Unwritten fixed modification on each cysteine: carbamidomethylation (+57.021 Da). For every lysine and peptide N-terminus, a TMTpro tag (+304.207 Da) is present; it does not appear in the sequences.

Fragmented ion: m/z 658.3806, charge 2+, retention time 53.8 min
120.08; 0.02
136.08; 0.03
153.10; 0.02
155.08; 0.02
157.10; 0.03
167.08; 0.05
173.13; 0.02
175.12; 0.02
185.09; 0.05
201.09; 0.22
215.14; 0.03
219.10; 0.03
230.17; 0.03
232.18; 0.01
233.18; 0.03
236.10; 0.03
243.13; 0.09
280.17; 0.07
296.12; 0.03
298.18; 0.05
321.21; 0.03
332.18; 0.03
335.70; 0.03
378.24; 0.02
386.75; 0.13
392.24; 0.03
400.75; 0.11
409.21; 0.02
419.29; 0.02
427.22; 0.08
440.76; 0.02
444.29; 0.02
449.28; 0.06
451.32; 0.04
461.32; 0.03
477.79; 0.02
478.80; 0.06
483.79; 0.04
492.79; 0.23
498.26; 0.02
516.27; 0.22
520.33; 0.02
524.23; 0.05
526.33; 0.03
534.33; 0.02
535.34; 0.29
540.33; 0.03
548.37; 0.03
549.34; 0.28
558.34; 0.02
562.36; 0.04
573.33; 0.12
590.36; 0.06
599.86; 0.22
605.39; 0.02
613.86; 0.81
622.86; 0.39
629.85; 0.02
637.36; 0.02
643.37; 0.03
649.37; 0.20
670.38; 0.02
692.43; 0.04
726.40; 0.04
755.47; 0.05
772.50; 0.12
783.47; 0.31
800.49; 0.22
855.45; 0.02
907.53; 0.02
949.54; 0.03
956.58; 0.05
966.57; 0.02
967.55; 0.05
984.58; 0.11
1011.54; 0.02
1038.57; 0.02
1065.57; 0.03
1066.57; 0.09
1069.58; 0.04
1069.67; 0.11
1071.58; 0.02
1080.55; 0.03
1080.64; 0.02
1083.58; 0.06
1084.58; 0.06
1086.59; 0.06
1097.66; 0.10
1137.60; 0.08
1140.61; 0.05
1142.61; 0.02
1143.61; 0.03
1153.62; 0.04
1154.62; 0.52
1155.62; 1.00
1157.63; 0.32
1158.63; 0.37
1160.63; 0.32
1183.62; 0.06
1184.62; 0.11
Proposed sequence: REPLPSLEA
Estimated probability: 95%
Next best: REPIPSLEA (prob. 5%)
Molecular formula: C52[13C]7H99N13[15N]2O18; Precursor mass error: -0.1 ppm; Explained intensity: 42%; Cleavages seen: 7 of 8; Observed mass: 1314.747 Da; Residues whose order the peaks leave open: P3-L4
Fragment matches, assuming the first: 613.86 b8++, 783.47 b4-NH3, 549.34 b7++, 492.79 b6++, 201.09 y2-H2O, 800.49 b4, 516.27 y5, 649.37 parent-H2O++, 772.50 a4, 573.33 b2-NH3, 1069.67 a7, 984.58 b6, 400.75 b4++, 1097.66 b7, 427.22 PSLE internal, 280.17 LPS-H2O internal, 449.28 b5++, 590.36 b2, 967.55 b6-NH3, 956.58 a6, 298.18 LPS internal, 726.40 y7, 562.36 a2, 483.79 b6-H2O++, 540.33 b7-H2O++, 461.32 b1, 332.18 y3, 219.10 y2, 392.24 b4-NH3++, 670.38 b3-NH3, 966.57 b6-H2O, 498.26 y5-H2O, 1080.64 b7-NH3, 440.76 b5-NH3++, 855.45 y8

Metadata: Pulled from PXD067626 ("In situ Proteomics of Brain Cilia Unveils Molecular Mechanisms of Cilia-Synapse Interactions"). Sampled organism(s): Mus musculus. The digest was prepared with trypsin. The fragmentation method was HCD.